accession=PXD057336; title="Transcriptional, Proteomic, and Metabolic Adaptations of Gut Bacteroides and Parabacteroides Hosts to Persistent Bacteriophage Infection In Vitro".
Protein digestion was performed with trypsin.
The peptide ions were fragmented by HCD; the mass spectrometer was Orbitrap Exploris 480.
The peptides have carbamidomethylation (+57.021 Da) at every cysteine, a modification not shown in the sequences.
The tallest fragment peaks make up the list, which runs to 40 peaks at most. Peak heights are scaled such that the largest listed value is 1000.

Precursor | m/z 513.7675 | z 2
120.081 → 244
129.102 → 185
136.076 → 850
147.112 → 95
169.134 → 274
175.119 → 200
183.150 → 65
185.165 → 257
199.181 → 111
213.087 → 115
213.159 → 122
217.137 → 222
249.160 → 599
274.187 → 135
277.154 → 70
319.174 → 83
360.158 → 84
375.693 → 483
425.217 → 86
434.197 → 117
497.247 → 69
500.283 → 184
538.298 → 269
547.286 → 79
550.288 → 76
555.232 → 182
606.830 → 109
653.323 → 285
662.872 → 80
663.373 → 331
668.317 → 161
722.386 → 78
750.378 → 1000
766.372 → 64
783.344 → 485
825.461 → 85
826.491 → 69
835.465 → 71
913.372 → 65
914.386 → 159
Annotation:
- immonium Y, 136.08
- y1, 175.12
- internal-PD, 213.09
- a2, 249.16
- b2, 277.15
- y6^2+, 375.69
- y3, 425.22
- y4, 538.30
- y5, 653.32
- y6, 750.38
First choice: YIPDLYSR [firm]
Modified residues: none | Chemical formula: C48H71N11O14 | Theoretical neutral mass: 1025.5182 Da | Error: +2.2 ppm | Explained intensity: 48% | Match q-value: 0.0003
Looks chimeric with: LMDIGCYR/2 at m/z 514.24, with b3 360.16, y4 555.23, y5 668.32, y6 783.34, y7 914.39